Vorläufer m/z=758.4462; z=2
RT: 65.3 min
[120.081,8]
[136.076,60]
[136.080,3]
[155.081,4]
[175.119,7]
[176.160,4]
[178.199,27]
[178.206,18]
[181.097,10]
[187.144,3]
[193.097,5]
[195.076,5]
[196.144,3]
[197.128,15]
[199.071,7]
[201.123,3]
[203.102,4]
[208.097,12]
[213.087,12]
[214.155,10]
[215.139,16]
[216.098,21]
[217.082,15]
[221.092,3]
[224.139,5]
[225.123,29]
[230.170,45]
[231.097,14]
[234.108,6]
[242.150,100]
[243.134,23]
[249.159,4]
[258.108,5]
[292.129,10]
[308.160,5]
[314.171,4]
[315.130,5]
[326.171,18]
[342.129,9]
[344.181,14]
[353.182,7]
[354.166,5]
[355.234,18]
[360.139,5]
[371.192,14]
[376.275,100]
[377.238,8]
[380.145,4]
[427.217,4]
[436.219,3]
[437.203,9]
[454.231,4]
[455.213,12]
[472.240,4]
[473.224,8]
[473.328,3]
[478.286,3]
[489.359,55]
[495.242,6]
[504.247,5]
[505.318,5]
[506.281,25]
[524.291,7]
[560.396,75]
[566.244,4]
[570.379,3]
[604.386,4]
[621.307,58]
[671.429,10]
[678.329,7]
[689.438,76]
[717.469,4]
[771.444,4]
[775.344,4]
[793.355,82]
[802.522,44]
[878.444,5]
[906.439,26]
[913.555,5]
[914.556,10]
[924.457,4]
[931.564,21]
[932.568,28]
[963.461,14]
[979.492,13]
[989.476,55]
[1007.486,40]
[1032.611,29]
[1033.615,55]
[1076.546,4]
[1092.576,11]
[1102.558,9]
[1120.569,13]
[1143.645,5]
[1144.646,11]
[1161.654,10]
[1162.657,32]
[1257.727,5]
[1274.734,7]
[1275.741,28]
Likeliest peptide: LQLETEIEALK[TMT6plex] (high, 99%)
Chemical formula: C65[13C]4H119N14[15N]O22
Share of listed intensity explained: 43%
Bond coverage: 9 of 10
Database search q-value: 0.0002
Source protein: Keratin, type I cytoskeletal 18 (Krt18, P05784)
Residues: 190-200
Neutral mass: 1514.878 Da
Order not shown by the fragments: L1-Q2
Matched peaks: a2 = 214.155 | b2-H2O = 224.139 | b2-NH3 = 225.123 | intact tag = 230.170 | b2 = 242.150 | internal IEA = 314.171 | internal LET-H2O = 326.171 | internal ETE-H2O = 342.129 | internal LET = 344.181 | internal QLE-H2O = 353.182 | b3 = 355.234 | internal ETE = 360.139 | internal QLE = 371.192 | y1 = 376.275 | internal QLET = 472.240 | internal LETE = 473.224 | y2 = 489.359 | y3 = 560.396 | y4-H2O = 671.429 | y4 = 689.438 | y5 = 802.522 | y6-H2O = 913.555 | y6 = 931.564 | y7 = 1032.611 | y8-H2O = 1143.645 | y8 = 1161.654 | y9 = 1274.734

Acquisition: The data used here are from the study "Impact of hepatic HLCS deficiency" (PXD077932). This sample is of Mus musculus origin. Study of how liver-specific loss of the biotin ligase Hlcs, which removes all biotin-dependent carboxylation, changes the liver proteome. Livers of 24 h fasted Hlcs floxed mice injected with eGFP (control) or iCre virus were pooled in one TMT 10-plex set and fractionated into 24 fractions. Sample conditions: run type: fraction series; material: liver; genotype: Hlcs floxed; time: 24 h fasted; tmt mix: eGFP-injected control and iCre-injected Hlcs liver knockout; fraction: 18. Digest: trypsin. Fragmentation: HCD; instrument: Orbitrap Fusion Lumos.